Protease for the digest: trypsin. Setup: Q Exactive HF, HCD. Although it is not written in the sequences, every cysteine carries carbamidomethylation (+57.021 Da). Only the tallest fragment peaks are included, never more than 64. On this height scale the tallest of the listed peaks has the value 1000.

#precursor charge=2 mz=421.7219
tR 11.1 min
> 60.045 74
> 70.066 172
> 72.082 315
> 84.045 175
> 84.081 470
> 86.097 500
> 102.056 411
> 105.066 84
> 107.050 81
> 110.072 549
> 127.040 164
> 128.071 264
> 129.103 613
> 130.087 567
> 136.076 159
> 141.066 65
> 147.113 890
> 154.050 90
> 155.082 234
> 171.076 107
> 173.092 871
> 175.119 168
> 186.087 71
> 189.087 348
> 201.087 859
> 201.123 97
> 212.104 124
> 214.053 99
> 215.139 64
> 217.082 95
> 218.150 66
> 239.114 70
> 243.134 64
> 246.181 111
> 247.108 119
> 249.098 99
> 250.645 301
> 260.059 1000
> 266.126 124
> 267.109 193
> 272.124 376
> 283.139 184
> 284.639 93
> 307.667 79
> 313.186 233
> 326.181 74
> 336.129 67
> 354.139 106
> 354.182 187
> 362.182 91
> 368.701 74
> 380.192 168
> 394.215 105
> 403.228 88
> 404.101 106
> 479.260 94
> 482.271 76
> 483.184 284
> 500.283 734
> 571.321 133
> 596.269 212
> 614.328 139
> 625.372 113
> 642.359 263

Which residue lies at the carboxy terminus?
Lysine [K].

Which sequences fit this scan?
- AEAAPGGAAK (99%)

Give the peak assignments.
[(147.113, "y1"), (218.150, "y2"), (403.228, "y5"), (500.283, "y6"), (250.645, "y6++"), (571.321, "y7"), (642.359, "y8"), (201.087, "b2"), (272.124, "b3"), (129.103, "y1-H2O"), (130.087, "y1-NH3"), (201.123, "y2-NH3"), (173.092, "a2"), (186.087, "int. GGA"), (212.104, "int. PGG"), (283.139, "int. APGG"), (70.066, "imm(P)"), (84.045, "imm(E-H2O)"), (84.081, "imm(K-NH3)"), (102.056, "imm(E)")]

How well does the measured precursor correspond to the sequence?
The calculated m/z comes out at 421.7220, for an error of -0.2 ppm.